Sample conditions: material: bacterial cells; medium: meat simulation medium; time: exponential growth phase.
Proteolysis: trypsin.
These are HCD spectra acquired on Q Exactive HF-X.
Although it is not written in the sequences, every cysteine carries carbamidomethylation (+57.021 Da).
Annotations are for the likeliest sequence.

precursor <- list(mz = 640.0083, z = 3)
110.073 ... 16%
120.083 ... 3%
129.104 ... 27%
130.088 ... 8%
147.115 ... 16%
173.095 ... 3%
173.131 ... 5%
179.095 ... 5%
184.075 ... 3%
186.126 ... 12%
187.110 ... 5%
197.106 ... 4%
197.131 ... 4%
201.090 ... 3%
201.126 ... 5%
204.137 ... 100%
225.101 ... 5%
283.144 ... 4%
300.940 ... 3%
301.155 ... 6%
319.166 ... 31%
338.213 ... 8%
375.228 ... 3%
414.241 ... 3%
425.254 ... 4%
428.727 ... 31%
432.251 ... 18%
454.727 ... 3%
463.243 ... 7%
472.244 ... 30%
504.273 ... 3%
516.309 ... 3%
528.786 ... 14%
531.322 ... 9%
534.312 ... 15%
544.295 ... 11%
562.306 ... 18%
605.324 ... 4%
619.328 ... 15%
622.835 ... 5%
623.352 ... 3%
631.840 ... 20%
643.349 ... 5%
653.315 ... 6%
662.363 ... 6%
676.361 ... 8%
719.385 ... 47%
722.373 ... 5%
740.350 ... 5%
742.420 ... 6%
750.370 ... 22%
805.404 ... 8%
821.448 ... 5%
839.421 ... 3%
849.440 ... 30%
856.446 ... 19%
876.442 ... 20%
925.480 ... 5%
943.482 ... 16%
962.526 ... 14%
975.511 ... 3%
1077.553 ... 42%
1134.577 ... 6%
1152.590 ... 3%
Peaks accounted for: y1 at 147.115, y3 at 375.228, y4 at 504.273, y5 at 605.324, y6 at 676.361, y7 at 805.404, y8 at 876.442, y9 at 975.511, b6 at 643.349, b7 at 742.420, y1-H2O at 129.104, y1-NH3 at 130.088, b9-H2O at 925.480, b9-H2O++ at 463.243, internal VNS-H2O at 283.144, internal VNS at 301.155, internal LVNS at 414.241
Best match: ANKTDLVNSVAEATELS[+27.9949]K [0.85]
Molecular formula: C80H136N22O32 | Calculated mass: 1916.9691 Da | Intensity explained: 17% | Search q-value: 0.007 | Order not fixed by the main ion series: A1-L6, N8-S9, L16-S17